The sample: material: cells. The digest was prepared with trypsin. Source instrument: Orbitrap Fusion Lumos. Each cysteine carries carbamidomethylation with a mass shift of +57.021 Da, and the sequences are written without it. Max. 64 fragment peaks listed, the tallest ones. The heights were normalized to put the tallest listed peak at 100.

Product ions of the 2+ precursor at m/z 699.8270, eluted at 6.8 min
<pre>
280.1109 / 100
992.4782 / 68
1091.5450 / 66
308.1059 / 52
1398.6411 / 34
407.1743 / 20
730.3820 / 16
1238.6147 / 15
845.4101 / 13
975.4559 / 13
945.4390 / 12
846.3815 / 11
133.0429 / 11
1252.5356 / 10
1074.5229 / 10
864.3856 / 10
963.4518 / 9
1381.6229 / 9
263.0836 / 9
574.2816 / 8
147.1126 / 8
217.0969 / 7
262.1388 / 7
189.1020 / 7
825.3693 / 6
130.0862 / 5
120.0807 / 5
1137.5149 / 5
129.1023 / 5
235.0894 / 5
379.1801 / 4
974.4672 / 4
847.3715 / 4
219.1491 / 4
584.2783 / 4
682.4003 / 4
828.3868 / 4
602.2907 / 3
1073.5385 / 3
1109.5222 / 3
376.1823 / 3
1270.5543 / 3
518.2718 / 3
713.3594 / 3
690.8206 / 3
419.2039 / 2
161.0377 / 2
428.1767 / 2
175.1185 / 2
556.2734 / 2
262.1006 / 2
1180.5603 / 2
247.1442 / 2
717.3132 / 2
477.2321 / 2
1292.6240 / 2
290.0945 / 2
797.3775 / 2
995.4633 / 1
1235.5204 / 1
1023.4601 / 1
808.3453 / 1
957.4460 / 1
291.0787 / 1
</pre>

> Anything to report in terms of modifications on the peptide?
Negative.

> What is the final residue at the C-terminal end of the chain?
Lysine, i.e. K.

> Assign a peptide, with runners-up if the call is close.
CFVFDRPTNDK
Confidence in the match: confident, 99%

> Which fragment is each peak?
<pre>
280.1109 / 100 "a_2"
992.4782 / 68 "y_8"
1091.5450 / 66 "y_9"
308.1059 / 52 "b_2"
1398.6411 / 34 "p"
407.1743 / 20 "b_3"
730.3820 / 16 "y_6"
1238.6147 / 15 "y_10"
845.4101 / 13 "y_7"
975.4559 / 13 "y_8-NH3"
945.4390 / 12 "?"
846.3815 / 11 "?"
133.0429 / 11 "a_1"
1252.5356 / 10 "b_10"
1074.5229 / 10 "y_9-NH3"
864.3856 / 10 "?"
963.4518 / 9 "?"
1381.6229 / 9 "?"
263.0836 / 9 "?"
574.2816 / 8 "y_5"
147.1126 / 8 "y_1"
217.0969 / 7 "?"
262.1388 / 7 "y_2"
189.1020 / 7 "?"
825.3693 / 6 "b_6"
130.0862 / 5 "y_1-NH3"
120.0807 / 5 "Imm-F"
1137.5149 / 5 "b_9"
129.1023 / 5 "y_1-H2O"
235.0894 / 5 "?"
379.1801 / 4 "a_3"
974.4672 / 4 "y_8-H2O"
847.3715 / 4 "?"
219.1491 / 4 "internal FV-CO"
584.2783 / 4 "?"
682.4003 / 4 "?"
828.3868 / 4 "y_7-NH3"
602.2907 / 3 "?"
1073.5385 / 3 "y_9-H2O"
1109.5222 / 3 "a_9"
376.1823 / 3 "y_3"
1270.5543 / 3 "?"
518.2718 / 3 "internal VFDR"
713.3594 / 3 "y_6-NH3"
690.8206 / 3 "p-H2O++"
419.2039 / 2 "internal FDR"
161.0377 / 2 "?"
428.1767 / 2 "internal PTND"
175.1185 / 2 "?"
556.2734 / 2 "y_5-H2O"
262.1006 / 2 "?"
1180.5603 / 2 "?"
247.1442 / 2 "internal FV"
717.3132 / 2 "?"
477.2321 / 2 "y_4"
1292.6240 / 2 "?"
290.0945 / 2 "b_2-H2O"
797.3775 / 2 "a_6"
995.4633 / 1 "?"
1235.5204 / 1 "b_10-NH3"
1023.4601 / 1 "?"
808.3453 / 1 "b_6-NH3"
957.4460 / 1 "?"
291.0787 / 1 "?"
</pre>

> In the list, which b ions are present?
b2, b3, b6, b9 and b10.

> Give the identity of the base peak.
It is a_2 at m/z 280.1109: the first 2 residues (CF), charge 1+, minus CO.

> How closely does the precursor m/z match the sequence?
The m/z calculates to 699.8272, so the error is -0.2 ppm.